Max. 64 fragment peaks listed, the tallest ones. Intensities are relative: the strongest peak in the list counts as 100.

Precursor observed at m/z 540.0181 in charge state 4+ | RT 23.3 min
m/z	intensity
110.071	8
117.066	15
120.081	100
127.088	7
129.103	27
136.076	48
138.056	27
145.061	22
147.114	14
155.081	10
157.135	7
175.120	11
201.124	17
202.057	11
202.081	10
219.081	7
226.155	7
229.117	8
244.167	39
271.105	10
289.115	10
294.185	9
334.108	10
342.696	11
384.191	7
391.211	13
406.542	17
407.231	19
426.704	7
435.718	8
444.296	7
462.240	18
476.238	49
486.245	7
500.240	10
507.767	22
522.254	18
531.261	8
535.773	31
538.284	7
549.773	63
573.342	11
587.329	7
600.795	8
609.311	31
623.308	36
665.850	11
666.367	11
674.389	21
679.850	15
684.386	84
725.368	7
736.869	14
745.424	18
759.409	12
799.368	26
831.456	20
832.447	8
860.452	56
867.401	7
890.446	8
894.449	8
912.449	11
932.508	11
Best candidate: VEKERDGHFFLNYDYPK (99%)
Precursor error: +4.9 ppm
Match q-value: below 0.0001
Protein: glycine dehydrogenase (aminomethyl-transferring) (gcvPB, Q72C60)
Position in protein: 299-315
Peak labels: immonium F = 120.081 | b9++ = 549.773 | b8++ = 476.238 | immonium Y = 136.076 | y2 = 244.167 | b10++ = 623.308 | y1-H2O = 129.103 | y6 = 799.368 | y3 = 407.231 | y4 = 522.254 | a2 = 201.124 | b11++ = 679.850 | y1 = 147.114 | b12++ = 736.869 | y7 = 912.449 | immonium H = 110.071 | b2 = 229.117 | b14-NH3++ = 867.401 | y2-H2O = 226.155
Probably mixed in: SGGSIGNNTFPGHVFK [z=3] - b2 = 145.061 | b4 = 289.115 | y2 = 294.185 | y5 = 587.329 | y6 = 684.386 | y7 = 831.456 | y8 = 932.508

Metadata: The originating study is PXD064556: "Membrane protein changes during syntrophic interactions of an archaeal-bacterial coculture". Species listed for the study: Nitratidesulfovibrio vulgaris str. Hildenborough and Methanococcus maripaludis S2. Sample details: material: whole cells; medium: CCMA medium, anaerobic, 37 °C; time: stationary phase. Protein cleavage by trypsin. MS instrument: Orbitrap Exploris 480 | fragmentation: HCD.